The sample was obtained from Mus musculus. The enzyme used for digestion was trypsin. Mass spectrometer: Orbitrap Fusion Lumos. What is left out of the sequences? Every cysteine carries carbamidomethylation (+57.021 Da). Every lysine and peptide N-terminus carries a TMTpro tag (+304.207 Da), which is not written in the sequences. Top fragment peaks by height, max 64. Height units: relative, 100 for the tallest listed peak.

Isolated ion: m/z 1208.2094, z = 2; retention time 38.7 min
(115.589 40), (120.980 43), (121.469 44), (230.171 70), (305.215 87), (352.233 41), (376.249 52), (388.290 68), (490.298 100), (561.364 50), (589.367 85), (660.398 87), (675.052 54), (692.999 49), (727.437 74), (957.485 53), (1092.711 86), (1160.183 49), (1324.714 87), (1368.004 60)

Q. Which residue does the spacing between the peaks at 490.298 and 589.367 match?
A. Spacing 99.069 -> valine (V), residue mass 99.068.

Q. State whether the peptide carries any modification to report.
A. None.

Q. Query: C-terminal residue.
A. K (lysine).

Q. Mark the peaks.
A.
* 727.437 = y3
* 957.485 = y5
* 376.249 = b1
* 490.298 = b2
* 589.367 = b3
* 660.398 = b4
* 1092.711 = b5
* 561.364 = a3
* 305.215 = tag ion

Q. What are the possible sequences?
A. ANVAKPGLVDDFEK (confidence 99%)

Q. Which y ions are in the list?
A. y3 and y5.

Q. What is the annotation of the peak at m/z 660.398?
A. m/z: 660.398 | Ion: b4 | Description: the first 4 residues (ANVA), charge 1+